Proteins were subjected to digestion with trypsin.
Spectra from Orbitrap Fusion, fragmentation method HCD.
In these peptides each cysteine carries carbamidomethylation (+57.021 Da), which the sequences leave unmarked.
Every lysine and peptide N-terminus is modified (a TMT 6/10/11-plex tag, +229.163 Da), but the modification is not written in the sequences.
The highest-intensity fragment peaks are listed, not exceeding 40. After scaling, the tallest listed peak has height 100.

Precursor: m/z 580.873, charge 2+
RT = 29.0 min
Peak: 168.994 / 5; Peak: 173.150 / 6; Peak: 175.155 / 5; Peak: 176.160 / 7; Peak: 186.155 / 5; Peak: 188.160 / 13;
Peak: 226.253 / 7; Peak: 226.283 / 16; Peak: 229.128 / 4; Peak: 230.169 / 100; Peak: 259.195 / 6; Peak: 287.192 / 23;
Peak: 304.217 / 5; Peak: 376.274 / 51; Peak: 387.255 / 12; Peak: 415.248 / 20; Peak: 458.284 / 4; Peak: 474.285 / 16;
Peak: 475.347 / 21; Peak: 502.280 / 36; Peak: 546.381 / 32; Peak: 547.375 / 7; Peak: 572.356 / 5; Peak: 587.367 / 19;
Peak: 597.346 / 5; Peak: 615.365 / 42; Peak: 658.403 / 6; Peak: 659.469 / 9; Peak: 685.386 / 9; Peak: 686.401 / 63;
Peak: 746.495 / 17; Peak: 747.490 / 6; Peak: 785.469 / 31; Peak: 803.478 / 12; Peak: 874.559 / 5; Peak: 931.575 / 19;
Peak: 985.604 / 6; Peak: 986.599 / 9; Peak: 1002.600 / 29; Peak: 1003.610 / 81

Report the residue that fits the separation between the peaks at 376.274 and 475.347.
The residue mass of valine (V) is 99.068, which matches the gap of 99.073.

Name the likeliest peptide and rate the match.
  GQSLAVK (very high)

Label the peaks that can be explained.
m/z 230.17: cleaved tag
m/z 259.20: a1
m/z 287.19: b1
m/z 376.27: y1
m/z 387.26: a2
m/z 415.25: b2
m/z 474.29: a3
m/z 475.35: y2
m/z 502.28: b3
m/z 546.38: y3
m/z 572.36: precursor-NH3^2+
m/z 587.37: a4
m/z 597.35: b4-H2O
m/z 615.37: b4
m/z 658.40: a5
m/z 659.47: y4
m/z 686.40: b5
m/z 746.50: y5
m/z 785.47: b6
m/z 874.56: y6

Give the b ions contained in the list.
b1, b2, b3, b4, b5 and b6.